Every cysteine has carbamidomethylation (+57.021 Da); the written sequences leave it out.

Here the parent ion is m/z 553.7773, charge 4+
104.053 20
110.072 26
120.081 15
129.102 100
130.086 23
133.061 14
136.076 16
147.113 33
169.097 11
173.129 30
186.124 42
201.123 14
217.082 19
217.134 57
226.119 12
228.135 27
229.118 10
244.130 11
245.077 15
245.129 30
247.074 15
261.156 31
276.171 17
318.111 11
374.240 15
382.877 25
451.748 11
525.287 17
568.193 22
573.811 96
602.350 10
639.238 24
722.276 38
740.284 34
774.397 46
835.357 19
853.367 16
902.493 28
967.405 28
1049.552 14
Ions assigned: 110.072: H immonium, 120.081: F immonium, 129.102: y1-H2O, 130.086: y1-NH3, 147.113: y1, 186.124: int. KG, 201.123: int. DI-CO, 217.082: a2, 217.134: int. PF-CO, 228.135: int. LN, 229.118: int. DI, 244.130: y2-NH3, 245.077: b2, 245.129: int. PF, 261.156: y2, 276.171: int. FK, 374.240: y3, 382.877: y10 3+, 451.748: y8 2+, 525.287: y9 2+, 568.193: b5, 573.811: y10 2+, 602.350: y5, 639.238: b6, 722.276: b7-H2O, 740.284: b7, 774.397: y7, 835.357: b8-H2O, 853.367: b8, 902.493: y8, 967.405: b9, 1049.552: y9
Top candidate: DEAHDATLNVPFKGDIDLNK
ID confidence: confident
Calculated mass: 2211.0808 Da
Error: -0.3 ppm
Explained intensity: 88%
Bonds covered: 14 of 19
Precursor neutral mass: 2211.080 Da

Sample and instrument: The digest was prepared with trypsin. Note that the data were acquired on Q Exactive HF with HCD fragmentation.